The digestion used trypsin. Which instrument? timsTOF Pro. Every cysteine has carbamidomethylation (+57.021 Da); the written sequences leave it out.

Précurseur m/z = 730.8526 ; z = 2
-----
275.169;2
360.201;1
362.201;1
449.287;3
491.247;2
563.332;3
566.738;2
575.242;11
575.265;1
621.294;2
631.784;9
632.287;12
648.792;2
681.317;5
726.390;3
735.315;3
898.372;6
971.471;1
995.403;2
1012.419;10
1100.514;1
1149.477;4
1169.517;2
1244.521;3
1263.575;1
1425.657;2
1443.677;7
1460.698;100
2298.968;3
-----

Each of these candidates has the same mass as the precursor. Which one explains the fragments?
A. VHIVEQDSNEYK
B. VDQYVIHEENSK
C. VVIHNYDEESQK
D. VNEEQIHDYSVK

C, VVIHNYDEESQK.

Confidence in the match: confident, 99%
Identified fragments: y2 275.17, y3 362.20, y4 491.25, y6 735.32, y7 898.37, y8 1012.42, y9 1149.48, y9++ 575.24, y10++ 631.78, y11++ 681.32, b4 449.29, b5 563.33, b6 726.39, y8-NH3 995.40, y9-NH3++ 566.74, b10-NH3 1169.52, b11-H2O++ 648.79, precursor 1460.70, y10++ isotope 632.29